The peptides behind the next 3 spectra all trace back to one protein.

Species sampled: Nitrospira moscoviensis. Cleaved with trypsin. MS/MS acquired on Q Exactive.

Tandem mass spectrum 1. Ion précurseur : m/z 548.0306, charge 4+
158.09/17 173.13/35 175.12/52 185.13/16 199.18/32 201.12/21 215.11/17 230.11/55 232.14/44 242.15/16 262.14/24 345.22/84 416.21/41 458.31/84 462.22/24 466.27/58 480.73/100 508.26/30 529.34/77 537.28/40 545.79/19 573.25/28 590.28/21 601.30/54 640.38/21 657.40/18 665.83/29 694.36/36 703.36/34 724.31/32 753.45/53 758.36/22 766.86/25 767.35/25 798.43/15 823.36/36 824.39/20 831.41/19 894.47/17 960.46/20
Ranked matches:
1. RHVDSVHELQESDQALLGR (high)
Ion assignments: 480.73 is b8(2+) | 345.22 is y3 | 458.31 is y4 | 529.34 is y5 | 601.30 is b10(2+) | 175.12 is y1 | 232.14 is y2 | 416.21 is b7(2+) | 537.28 is b9(2+) | 694.36 is b6 | 508.26 is b4 | 665.83 is b11(2+) | 766.86 is b13(2+) | 640.38 is y6-NH3 | 960.46 is b8 | 831.41 is b7 | 657.40 is y6 | 158.09 is y1-NH3 | 215.11 is y2-NH3 | 185.13 is int(AL) | 242.15 is int(LQ)

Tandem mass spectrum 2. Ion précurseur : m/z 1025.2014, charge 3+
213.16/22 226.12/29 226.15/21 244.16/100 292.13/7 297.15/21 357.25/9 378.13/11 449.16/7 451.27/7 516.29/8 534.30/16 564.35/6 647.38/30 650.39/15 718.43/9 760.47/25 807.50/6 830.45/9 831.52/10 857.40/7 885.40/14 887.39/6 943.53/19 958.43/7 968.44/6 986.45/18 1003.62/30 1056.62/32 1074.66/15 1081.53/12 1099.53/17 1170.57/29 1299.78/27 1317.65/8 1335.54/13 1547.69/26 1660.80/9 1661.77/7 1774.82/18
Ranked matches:
1. VIYQDEHTLAFDDINPQAPVHSLIIPK (high)
Ion assignments: 244.16 is y2 | 1003.62 is y9 | 647.38 is int(PVHSLI) | 226.12 is int(PQ) | 1170.57 is b10 | 1299.78 is y12 | 1547.69 is b13 | 213.16 is b2 | 297.15 is int(PQA) | 226.15 is y2-H2O | 1774.82 is b15 | 986.45 is b8 | 1099.53 is b9 | 534.30 is int(PVHSL) | 650.39 is y12(2+) | 1074.66 is y10 | 885.40 is b7 | 1081.53 is b9-H2O | 378.13 is int(FDD) | 357.25 is y3 | 1317.65 is b11 | 451.27 is int(HSLI) | 292.13 is int(YQ) | 449.16 is int(AFDD) | 968.44 is b8-H2O | 807.50 is y7

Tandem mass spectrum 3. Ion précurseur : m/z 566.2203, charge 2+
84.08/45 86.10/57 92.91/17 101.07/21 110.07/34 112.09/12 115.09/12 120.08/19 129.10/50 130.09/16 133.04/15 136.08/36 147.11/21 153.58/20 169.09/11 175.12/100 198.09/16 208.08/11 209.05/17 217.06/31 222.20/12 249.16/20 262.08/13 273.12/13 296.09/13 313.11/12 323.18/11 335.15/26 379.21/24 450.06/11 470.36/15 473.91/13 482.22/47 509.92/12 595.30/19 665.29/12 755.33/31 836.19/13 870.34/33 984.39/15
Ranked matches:
1. M[+15.9949]NDC[+57.0215]IFC[+57.0215]R (high)
Ion assignments: 175.12 is y1 | 86.10 is immonium L/I | 482.22 is y3 | 755.33 is y5 | 335.15 is y2 | 120.08 is immonium F | 595.30 is y4 | 198.09 is b2-CH4SO | 133.04 is immonium C(cam) | 984.39 is y7 | 262.08 is b2 | 112.09 is immonium R-NH3 | 313.11 is b3-CH4SO

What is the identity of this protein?
Putative HIT-like protein (NITMOv2_0845, A0A0K2G8L1).

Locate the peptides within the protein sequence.
MNDCIFCR (1-8), VIYQDEHTLAFDDINPQAPVHSLIIPK (18-44), RHVDSVHELQESDQALLGR (45-63).

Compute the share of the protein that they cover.
Of the 114 residues in the protein, the peptides cover 54, or 47%.